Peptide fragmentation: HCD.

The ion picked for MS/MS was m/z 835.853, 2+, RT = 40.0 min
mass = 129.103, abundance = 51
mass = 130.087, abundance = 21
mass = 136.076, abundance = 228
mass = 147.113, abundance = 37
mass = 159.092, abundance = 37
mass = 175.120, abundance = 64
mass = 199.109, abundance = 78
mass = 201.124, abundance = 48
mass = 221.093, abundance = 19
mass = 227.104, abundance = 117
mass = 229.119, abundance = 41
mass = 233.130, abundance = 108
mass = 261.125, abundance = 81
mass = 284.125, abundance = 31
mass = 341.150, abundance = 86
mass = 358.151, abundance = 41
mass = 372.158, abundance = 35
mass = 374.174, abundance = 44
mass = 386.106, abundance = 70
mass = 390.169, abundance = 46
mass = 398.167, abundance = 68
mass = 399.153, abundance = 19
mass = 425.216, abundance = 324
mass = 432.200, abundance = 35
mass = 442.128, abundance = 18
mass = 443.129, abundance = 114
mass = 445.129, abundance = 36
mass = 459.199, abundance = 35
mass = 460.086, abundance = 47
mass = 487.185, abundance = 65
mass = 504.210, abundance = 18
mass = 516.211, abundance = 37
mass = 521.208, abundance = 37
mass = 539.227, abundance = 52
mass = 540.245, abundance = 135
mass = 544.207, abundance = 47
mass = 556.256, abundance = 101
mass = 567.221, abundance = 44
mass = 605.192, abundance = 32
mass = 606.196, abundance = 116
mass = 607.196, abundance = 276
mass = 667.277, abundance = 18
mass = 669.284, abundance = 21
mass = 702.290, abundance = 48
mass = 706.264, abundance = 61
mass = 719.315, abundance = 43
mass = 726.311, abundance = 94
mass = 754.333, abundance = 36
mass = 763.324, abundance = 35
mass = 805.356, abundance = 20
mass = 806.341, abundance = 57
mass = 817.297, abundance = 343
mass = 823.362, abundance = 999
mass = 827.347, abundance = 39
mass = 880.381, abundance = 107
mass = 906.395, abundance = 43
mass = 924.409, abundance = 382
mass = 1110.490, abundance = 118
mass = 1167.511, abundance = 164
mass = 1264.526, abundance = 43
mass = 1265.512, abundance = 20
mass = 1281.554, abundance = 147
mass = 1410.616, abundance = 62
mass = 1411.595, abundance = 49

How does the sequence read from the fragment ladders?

Precursor m/z 835.853 at 2+ works out to 1669.691 Da neutral mass.

y ladder, starting at 19.018 for water plus a proton, read from the C-terminus:
y1 175.120: +156.102 = R
y3 425.216: +250.096 = a gap, perhaps S + Y
y4 540.245: +115.029 = D
y5 669.284: +129.039 = E
y6 726.311: +57.027 = G
y7 823.362: +97.051 = P
y8 924.409: +101.047 = T
y9 1110.490: +186.081 = W
y10 1167.511: +57.021 = G
y11 1281.554: +114.043 = N
Difference between MH+ and the last y ion: 389.14 = a gap, not read here

b ladder, read from the N-terminal end, beginning with a proton (1.007):
b2 261.125: +260.118 = a gap, perhaps L/I + M(+15.99), or P + Y
b3 390.169: +129.044 = E
b4 504.210: +114.041 = N

These singly charged ions give only part of the sequence: <gap 260.118>ENGWTPGED<gap 250.096>R.

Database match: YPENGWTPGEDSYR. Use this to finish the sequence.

Gap 260.118 -> YP (260.116)
Gap 250.096 -> SY (250.095)
The peptide's calculated mass is 1669.701 Da.

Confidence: fairly confident, 90%
Interpreted peaks:
- y1, 175.120
- y3, 425.216
- y4, 540.245
- y5, 669.284
- y6, 726.311
- y7, 823.362
- y8, 924.409
- y9, 1110.490
- y10, 1167.511
- y11, 1281.554
- y13 2+, 754.333
- b2, 261.125
- b3, 390.169
- b4, 504.210
- y7-H2O, 805.356
- y7-NH3, 806.341
- y8-H2O, 906.395
- y11-NH3, 1264.526
- b3-H2O, 372.158
- b4-NH3, 487.185
- b5-NH3, 544.207
- a2, 233.130
- prec-NH3 2+, 827.347
- TP internal, 199.109
- PE internal, 227.104
- PGE internal, 284.125
- PEN internal, 341.150
- NGW internal, 358.151
- PENG internal, 398.167
- PGED internal, 399.153
- NGWT internal, 459.199
- imm. Y, 136.076
- imm. W, 159.092